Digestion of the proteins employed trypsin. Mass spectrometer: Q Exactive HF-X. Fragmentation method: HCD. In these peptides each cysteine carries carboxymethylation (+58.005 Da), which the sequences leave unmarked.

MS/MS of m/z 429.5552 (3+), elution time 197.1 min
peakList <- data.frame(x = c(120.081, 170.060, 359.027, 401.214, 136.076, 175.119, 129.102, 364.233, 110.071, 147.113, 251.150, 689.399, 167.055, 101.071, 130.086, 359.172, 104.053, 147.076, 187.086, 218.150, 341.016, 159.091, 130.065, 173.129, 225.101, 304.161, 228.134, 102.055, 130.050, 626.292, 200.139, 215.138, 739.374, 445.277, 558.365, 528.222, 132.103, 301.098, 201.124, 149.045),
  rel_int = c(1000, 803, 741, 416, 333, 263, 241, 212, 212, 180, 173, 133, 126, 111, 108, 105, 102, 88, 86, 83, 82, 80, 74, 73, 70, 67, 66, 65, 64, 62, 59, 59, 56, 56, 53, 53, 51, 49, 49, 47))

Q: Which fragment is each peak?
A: Imm-E (102.055), Imm-H (110.071), Imm-F (120.081), Imm-Y (136.076), y(1) (175.119), b(2) (251.150), y(2) (304.161), b(3) (364.233), y(3) (401.214), b(6) (739.374)

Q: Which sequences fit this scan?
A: IHIPDYFPER (confident, 99%)

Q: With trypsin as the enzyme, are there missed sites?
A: None were missed.